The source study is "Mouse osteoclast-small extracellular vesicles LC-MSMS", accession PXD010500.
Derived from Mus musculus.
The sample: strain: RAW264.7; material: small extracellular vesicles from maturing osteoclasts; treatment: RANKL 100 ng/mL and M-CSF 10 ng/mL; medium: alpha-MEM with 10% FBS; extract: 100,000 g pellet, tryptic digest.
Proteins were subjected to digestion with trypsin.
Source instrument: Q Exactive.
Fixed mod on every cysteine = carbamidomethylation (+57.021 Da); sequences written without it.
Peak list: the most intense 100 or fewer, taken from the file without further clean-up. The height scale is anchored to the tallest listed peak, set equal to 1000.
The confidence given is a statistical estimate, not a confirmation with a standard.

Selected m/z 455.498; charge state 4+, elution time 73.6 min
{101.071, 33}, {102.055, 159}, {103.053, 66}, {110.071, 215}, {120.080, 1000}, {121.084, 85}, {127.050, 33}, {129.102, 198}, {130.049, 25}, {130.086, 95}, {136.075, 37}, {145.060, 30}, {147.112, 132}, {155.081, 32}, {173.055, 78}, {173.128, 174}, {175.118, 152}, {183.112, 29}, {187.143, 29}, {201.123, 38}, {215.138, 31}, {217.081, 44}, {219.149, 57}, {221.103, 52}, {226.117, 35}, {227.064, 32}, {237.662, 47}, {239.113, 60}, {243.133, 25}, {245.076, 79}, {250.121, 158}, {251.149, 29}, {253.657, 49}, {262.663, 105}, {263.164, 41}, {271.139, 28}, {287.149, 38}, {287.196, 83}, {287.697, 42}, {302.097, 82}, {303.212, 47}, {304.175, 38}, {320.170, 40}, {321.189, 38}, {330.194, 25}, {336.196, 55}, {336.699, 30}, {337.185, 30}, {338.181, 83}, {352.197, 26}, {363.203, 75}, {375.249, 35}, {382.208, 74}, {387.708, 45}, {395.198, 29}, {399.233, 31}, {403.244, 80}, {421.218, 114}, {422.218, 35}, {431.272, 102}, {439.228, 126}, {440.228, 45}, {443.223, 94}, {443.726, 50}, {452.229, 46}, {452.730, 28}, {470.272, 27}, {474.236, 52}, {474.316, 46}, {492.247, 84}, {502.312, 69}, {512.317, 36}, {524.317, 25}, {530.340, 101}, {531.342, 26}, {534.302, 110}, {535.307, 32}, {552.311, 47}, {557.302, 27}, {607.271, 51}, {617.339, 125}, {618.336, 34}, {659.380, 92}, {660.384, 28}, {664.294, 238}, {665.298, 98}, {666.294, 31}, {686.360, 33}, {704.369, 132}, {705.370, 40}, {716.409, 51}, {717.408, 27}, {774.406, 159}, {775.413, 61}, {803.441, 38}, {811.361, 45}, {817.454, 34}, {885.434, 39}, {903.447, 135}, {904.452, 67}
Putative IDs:
1) VFRVVDSIEDEVQKR (confidence 0.99)
Share of listed intensity explained: 41%
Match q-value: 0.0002
Neutral mass: 1817.963 Da
Order not fixed by the main ion series: V1-R3, V5-D6
Peak labels:
m/z 120.080: imm F
m/z 774.406: y6
m/z 102.055: imm E
m/z 175.118: y1
m/z 903.447: y7
m/z 431.272: y3
m/z 530.340: y4
m/z 443.223: y7-H2O++
m/z 659.380: y5
m/z 121.084: imm F 13C
m/z 403.244: b3
m/z 502.312: b4
m/z 904.452: y7 13C
m/z 775.413: y6 13C
m/z 219.149: a2
m/z 716.409: b6
m/z 443.726: y7-H2O++ 13C
m/z 303.212: y2
m/z 474.316: a4
m/z 452.229: y7++
m/z 387.708: y6++
m/z 885.434: y7-H2O
m/z 321.189: y5-H2O++
m/z 803.441: b7
m/z 375.249: a3
m/z 101.071: imm Q
m/z 660.384: y5 13C
m/z 452.730: y7++ 13C
m/z 717.408: b6 13C
m/z 470.272: internal RVVD
m/z 531.342: y4 13C
m/z 330.194: y5++